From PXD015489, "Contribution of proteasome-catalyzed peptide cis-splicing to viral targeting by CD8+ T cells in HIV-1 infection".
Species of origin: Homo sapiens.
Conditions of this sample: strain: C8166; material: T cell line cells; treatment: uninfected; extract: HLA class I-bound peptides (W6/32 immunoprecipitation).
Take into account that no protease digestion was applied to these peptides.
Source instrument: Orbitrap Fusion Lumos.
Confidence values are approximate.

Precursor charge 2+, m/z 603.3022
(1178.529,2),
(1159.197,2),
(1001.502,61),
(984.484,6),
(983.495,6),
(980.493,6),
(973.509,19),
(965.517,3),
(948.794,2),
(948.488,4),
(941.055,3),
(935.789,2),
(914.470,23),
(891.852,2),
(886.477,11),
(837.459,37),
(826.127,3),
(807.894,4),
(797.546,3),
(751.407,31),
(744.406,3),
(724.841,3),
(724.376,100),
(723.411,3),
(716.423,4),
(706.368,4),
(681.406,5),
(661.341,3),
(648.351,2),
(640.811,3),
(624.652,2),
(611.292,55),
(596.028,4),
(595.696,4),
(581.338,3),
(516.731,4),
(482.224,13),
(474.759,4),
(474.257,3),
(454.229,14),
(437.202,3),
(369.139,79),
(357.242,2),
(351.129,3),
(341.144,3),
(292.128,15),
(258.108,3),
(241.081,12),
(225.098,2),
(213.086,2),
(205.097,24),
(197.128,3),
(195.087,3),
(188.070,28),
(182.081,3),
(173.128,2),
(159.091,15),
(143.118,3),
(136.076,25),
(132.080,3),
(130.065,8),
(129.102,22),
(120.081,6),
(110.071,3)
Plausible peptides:
  [Gln->pyro-Glu]-QEQILRYSW (high, 99%)
Molecular formula: C56H80N14O16
Error: +1.8 ppm
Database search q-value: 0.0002
Marked peaks: immonium Y 136.076; immonium W 159.091; y(1) 205.097; a(2) 213.086; b(2) 241.081; int(EQ) 258.108; y(2) 292.128; a(3) 341.144; b(3)-H2O 351.129; b(3) 369.139; a(4) 454.229; y(7)-H2O^2+ 474.257; b(4) 482.224; y(4) 611.292; y(5)-H2O 706.368; a(6) 723.411; y(5) 724.376; b(6) 751.407; y(6) 837.459; a(7) 886.477; b(7) 914.470; y(7)-NH3 948.488; y(7) 965.517; a(8) 973.509; b(8)-H2O 983.495; b(8)-NH3 984.484; b(8) 1001.502